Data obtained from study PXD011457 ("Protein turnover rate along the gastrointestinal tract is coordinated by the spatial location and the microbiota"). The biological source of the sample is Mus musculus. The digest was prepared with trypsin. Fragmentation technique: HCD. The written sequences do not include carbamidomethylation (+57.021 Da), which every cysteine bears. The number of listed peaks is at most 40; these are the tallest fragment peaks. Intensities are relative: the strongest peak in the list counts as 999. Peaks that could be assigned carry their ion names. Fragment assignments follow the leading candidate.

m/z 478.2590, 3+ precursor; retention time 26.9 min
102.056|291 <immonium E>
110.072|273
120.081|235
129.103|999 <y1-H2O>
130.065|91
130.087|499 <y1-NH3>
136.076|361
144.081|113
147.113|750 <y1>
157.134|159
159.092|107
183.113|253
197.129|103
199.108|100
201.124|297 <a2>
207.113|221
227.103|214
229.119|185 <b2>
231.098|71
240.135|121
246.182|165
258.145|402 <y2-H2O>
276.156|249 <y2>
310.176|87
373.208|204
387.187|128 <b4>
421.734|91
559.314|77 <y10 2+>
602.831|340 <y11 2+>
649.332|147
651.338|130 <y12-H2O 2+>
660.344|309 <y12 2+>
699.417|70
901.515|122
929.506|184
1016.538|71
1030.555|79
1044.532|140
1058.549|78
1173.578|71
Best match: LDSAARLSLTEEK (prob. 99%)
Calculated mass: 1431.7569 Da
Intensity explained: 54%
Backbone bonds with an ion: 6 of 12
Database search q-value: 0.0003
Protein: ATP-binding cassette sub-family D member 1 (Abcd1, P48410)
Position in protein: 684-696
Species: Mus musculus
Precursor neutral mass: 1431.755 Da
Residues whose order the peaks leave open: A5-E11